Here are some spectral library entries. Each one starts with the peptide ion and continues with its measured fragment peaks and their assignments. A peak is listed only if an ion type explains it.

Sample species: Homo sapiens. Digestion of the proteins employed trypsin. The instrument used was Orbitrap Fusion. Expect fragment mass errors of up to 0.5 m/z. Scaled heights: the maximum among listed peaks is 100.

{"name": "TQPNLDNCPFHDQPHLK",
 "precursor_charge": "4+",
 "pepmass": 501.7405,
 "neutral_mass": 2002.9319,
 "peak_mz": [147.15, 212.11, 230.18, 260.21, 397.37, 437.95, 494.26, 511.41, 554.32, 559.95, 605.38, 611.40, 668.51, 716.98, 726.12, 737.36, 738.46, 874.46],
 "I": [23, 100, 93, 21, 13, 37, 27, 14, 19, 64, 18, 26, 27, 13, 17, 21, 12, 18],
 "assignment": ["y1", "b2-H2O", "b2", "y2", "y3", "y7++", "y4", "y8++", "b5", "y9++", "y5-NH3", "y10++", "y11++", "y12-H2O++", "y12++", "y6", "y6 M+1", "y7"]}
Estimated probability: 99%